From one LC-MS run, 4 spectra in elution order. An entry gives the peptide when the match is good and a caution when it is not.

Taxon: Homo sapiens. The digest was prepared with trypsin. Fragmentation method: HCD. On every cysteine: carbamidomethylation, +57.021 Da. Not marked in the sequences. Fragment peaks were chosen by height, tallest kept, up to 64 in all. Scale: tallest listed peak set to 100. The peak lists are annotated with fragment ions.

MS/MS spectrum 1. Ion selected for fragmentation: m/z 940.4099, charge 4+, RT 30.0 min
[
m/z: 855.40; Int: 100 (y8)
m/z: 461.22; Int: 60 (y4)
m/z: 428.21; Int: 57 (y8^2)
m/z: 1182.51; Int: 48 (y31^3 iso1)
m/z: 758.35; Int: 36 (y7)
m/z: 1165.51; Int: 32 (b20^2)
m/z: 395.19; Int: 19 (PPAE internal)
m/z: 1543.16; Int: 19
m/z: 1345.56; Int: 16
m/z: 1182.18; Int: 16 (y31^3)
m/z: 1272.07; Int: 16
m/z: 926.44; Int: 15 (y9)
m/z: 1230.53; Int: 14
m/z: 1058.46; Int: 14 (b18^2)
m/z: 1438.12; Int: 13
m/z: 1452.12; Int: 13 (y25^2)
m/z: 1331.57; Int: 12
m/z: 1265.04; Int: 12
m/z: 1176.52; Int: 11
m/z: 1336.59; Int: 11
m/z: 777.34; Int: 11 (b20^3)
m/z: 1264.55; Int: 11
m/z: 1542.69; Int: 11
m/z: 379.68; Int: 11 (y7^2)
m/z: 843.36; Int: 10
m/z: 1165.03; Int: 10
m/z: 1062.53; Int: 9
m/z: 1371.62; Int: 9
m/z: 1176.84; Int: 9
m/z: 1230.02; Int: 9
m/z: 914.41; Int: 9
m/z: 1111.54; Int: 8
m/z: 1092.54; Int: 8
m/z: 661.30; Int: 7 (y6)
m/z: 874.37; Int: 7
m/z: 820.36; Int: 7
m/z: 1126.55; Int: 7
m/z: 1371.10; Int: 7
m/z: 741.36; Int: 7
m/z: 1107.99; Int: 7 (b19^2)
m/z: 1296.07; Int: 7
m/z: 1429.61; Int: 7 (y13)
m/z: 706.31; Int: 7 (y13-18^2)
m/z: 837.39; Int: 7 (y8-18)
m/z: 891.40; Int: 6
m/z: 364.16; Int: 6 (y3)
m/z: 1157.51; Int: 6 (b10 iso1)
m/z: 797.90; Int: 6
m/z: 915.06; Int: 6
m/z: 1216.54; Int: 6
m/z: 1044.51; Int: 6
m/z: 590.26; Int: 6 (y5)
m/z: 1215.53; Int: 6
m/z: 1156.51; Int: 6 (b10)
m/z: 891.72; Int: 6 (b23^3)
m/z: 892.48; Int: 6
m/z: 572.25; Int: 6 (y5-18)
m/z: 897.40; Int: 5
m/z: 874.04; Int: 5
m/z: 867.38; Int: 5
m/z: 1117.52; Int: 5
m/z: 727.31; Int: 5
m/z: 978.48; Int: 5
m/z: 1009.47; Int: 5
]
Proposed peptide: N(+0.98)VPNCGRGYHLNEEGTRCVDVDECAPPAEPCGK
Confidence: 0.40
Other possibilities: NVPN(+0.98)CGRGYHLNEEGTRCVDVDECAPPAEPCGK [0.30]; NVPNCGRGYHLNEEGTRCVDVDECAPPAEPCGK picked at isotope +1 [0.10]; NVPNCGRGYHLN(+0.98)EEGTRCVDVDECAPPAEPCGK [0.10]

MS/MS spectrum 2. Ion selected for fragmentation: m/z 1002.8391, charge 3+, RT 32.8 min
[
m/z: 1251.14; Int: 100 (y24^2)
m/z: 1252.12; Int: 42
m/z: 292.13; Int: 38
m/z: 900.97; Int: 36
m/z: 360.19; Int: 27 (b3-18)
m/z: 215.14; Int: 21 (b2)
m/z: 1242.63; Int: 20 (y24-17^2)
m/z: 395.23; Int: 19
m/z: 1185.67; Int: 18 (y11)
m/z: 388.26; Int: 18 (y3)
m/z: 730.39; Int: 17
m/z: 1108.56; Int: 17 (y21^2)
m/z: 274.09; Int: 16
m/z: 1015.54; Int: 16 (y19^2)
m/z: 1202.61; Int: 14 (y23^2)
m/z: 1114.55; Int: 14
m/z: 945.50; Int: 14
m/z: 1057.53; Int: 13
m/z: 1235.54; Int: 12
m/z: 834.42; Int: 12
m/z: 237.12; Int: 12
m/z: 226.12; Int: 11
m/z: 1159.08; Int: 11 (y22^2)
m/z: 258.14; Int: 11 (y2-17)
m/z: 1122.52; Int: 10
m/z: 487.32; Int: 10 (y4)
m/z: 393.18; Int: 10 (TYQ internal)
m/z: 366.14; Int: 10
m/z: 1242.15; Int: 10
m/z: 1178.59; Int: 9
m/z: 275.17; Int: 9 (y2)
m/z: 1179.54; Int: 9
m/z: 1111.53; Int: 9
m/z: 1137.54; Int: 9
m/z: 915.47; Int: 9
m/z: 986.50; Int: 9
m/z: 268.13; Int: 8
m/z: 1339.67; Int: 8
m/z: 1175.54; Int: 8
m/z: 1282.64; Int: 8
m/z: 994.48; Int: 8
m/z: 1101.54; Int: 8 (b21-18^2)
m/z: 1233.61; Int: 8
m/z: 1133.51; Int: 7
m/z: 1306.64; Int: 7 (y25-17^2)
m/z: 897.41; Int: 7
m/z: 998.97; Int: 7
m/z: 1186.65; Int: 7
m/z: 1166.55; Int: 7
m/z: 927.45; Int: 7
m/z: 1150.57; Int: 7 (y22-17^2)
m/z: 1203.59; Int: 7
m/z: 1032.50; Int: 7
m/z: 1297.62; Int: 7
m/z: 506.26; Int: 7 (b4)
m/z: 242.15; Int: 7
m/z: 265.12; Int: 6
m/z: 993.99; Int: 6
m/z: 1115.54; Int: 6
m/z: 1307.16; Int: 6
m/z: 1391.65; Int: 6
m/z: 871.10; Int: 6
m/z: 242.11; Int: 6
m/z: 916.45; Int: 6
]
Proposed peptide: ITYQPSTGEGNEQTTTIGGRQNSVVLQK
Confidence: 0.90
Other possibilities: none

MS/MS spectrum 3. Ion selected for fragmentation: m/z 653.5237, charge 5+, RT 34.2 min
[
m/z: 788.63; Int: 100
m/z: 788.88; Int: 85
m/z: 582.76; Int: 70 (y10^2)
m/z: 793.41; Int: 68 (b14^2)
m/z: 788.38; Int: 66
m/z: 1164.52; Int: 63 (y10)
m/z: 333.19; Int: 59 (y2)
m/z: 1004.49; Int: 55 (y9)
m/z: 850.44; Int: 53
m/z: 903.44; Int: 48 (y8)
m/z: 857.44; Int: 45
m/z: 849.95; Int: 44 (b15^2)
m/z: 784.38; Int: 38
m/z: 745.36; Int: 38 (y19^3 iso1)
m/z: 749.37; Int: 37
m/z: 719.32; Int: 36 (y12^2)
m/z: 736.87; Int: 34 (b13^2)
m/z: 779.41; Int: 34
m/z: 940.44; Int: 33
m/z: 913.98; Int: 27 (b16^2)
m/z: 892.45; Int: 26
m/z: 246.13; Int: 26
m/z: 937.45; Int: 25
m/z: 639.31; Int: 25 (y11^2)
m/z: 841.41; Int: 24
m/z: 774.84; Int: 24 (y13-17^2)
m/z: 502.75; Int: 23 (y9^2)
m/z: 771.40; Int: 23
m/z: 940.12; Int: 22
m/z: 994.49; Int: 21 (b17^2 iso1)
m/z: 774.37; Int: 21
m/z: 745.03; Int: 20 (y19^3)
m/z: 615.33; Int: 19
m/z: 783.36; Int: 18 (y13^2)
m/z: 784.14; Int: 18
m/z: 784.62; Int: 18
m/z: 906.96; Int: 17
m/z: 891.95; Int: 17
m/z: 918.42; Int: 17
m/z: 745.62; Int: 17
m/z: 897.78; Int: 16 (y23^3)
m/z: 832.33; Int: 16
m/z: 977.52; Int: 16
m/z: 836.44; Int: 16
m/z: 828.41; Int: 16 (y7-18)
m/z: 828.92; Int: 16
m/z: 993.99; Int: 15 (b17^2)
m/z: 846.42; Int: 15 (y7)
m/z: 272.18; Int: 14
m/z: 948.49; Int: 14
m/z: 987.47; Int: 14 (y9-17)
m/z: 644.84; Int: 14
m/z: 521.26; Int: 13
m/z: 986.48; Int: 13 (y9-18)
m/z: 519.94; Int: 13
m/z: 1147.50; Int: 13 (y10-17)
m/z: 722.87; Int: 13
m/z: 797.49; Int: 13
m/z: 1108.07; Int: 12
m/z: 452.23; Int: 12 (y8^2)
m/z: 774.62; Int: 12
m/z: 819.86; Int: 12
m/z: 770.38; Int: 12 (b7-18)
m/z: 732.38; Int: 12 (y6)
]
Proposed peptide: IGDTWSKKDNRGNLLQCICTGNGRGEWK
Confidence: 0.99
Other possibilities: none

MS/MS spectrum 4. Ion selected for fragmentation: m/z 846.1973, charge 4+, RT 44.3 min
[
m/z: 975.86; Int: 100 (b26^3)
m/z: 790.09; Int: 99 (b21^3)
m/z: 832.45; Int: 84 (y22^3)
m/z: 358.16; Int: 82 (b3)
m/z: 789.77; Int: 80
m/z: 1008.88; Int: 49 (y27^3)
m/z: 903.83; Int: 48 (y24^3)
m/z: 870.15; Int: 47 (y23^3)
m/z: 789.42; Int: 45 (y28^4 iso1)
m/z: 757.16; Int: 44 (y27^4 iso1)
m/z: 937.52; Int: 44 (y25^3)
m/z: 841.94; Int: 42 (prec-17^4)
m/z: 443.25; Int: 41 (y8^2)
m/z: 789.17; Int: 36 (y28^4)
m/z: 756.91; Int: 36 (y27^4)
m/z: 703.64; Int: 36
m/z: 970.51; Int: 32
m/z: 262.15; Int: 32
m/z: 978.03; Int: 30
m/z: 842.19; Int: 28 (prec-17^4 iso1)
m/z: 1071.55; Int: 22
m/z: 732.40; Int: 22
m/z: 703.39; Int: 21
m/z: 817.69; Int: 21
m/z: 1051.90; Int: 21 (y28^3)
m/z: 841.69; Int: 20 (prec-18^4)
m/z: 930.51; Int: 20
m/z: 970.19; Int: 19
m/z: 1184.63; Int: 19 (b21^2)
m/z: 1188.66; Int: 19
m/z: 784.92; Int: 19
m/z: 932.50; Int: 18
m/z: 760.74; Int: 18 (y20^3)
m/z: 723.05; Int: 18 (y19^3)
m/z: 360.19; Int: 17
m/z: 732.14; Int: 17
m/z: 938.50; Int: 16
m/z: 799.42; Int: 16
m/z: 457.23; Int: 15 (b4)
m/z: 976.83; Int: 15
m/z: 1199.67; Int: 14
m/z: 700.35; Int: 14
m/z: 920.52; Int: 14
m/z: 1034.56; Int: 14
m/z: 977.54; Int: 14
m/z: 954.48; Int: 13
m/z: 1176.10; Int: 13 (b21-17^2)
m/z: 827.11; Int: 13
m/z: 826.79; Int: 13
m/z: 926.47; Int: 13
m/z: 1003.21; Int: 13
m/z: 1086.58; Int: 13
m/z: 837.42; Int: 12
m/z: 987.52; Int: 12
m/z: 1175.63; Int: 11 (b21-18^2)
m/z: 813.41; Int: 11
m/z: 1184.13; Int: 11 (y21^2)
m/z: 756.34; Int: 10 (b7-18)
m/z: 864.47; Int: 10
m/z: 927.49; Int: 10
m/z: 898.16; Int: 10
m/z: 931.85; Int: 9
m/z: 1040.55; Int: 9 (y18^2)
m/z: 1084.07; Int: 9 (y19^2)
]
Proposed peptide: DLEVDTTLKSLSQQIENIRSPEGSRKNPAR
Confidence: 0.90
Other possibilities: none